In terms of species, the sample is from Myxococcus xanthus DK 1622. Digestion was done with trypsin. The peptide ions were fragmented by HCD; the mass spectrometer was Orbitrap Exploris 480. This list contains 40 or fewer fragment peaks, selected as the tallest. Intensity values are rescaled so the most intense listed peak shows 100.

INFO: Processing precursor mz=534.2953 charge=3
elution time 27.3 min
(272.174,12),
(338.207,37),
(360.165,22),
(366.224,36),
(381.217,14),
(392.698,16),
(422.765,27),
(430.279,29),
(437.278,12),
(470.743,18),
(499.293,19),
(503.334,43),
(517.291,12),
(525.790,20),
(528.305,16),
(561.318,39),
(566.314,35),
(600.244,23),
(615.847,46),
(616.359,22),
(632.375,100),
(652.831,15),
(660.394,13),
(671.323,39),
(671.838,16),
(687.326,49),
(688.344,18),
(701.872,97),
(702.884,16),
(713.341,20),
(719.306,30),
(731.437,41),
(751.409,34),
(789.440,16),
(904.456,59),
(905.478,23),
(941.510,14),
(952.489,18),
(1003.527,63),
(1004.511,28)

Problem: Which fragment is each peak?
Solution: y4+ (430.279), y5+ (561.318), y10++ (566.314), y11++ (615.847), y6+ (660.394), y13++ (701.872), y14++ (751.409), y7+ (789.440), y8+ (904.456), b9+ (941.510), y9+ (1003.527)

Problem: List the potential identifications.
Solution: VVGDVKVDEVMALAR
Assignment confidence: confident, 99%